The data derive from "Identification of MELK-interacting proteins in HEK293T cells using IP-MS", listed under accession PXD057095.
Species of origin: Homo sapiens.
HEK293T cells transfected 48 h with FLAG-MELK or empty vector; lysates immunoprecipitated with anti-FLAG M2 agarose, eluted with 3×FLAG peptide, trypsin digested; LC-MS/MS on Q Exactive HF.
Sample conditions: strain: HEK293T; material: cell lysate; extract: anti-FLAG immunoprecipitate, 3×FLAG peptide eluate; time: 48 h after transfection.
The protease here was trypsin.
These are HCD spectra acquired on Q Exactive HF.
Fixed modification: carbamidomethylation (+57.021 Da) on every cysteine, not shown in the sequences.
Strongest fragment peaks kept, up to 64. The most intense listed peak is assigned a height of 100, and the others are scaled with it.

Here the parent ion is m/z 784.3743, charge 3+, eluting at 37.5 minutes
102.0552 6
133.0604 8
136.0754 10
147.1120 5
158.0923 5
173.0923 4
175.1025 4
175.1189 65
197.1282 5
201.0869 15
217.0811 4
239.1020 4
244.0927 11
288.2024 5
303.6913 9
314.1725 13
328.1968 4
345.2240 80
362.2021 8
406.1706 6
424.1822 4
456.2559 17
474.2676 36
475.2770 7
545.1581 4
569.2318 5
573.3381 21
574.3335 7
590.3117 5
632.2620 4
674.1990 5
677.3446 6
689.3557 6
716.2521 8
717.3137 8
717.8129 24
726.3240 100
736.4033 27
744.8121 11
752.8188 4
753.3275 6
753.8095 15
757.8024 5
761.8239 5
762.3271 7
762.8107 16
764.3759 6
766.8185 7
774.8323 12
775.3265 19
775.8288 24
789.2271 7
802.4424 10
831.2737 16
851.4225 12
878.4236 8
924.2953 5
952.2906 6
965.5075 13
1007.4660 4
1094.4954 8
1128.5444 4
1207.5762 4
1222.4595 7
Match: AELVCLNNTEISENSSDLSQK - 90%
Modified residues: only the fixed ones; Share of listed intensity explained: 11%; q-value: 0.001; Taxon: Homo sapiens; Neutral mass: 2350.101 Da; Residues whose order the peaks leave open: A1-E2, V4-E10, D17-L18, S19-Q20
Peaks accounted for:
mz,ion
102.0552,imm(E)
147.1120,y1
173.0923,a2
201.0869,b2
314.1725,b3
362.2021,y3
590.3117,y5
677.3446,y6
764.3759,y7
878.4236,y8
1007.4660,y9
1094.4954,y10
1207.5762,y11